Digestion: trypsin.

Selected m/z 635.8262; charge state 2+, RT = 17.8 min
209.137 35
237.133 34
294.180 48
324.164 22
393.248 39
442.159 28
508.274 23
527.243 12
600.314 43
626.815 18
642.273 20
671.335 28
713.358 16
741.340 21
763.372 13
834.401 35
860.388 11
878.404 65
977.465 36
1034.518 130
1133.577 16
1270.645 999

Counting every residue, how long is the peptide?
Its length is 10 residues.

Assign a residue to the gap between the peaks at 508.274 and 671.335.
The difference is 163.061, which corresponds to tyrosine (Y), residue mass 163.063.

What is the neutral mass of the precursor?
1269.638 Da; that is (m/z − 1.00728) times 2.

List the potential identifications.
#1 HVSLYYDVFK, probability 0.99

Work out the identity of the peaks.
209.14	a2+
237.13	b2+
294.18	y2+
324.16	b3+
393.25	y3+
442.16	internal YYD
508.27	y4+
600.31	b5+
626.82	precursor-H2O++
671.34	y5+
763.37	b6+
834.40	y6+
860.39	b7-H2O+
878.40	b7+
977.47	b8+
1034.52	y8+
1133.58	y9+
1270.65	precursor+